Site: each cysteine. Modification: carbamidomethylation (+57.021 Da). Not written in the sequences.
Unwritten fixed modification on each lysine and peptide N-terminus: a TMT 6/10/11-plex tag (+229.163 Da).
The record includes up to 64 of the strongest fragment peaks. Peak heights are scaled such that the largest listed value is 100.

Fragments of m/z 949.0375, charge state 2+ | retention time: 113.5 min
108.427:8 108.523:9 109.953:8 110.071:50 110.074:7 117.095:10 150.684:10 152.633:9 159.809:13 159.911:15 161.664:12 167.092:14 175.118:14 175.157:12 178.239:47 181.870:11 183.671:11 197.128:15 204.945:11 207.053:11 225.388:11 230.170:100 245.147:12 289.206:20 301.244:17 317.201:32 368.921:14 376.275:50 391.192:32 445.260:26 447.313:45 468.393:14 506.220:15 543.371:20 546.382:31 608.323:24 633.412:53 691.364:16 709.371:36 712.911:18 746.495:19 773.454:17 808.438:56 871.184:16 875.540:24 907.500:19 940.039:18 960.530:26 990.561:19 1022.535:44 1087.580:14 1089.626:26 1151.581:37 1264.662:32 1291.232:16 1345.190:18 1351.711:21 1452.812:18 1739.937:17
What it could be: {"SQYTVVDEISVAK": "confident"}
PTMs: only the fixed ones
Chemical formula: C79[13C]8H143N17[15N]2O27
Precursor error: -0.3 ppm
Share of listed intensity explained: 56%
Bonds covered: 12 of 12
Species: Felis catus
Precursor neutral mass: 1896.060 Da
Cleavage: one end was not made by the enzyme
Peak annotations:
ion	m/z
cleaved tag	230.170
b5	808.438
y4	633.412
y1	376.275
y2	447.313
b7	1022.535
b8	1151.581
b4	709.371
b1	317.201
b9	1264.662
y3	546.382
b2	445.260
y8	1089.626
b3	608.323
y6	875.540
a1	289.206
b6	907.500
y5	746.495
y7	990.561
prec-H2O 2+	940.039
y11	1452.812
b4-H2O	691.364

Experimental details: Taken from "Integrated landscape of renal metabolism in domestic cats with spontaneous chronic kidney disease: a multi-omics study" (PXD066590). Material from Felis catus was analysed. Conditions of this sample: material: kidney cortex. Protease used: trypsin. Run on Orbitrap Fusion Lumos.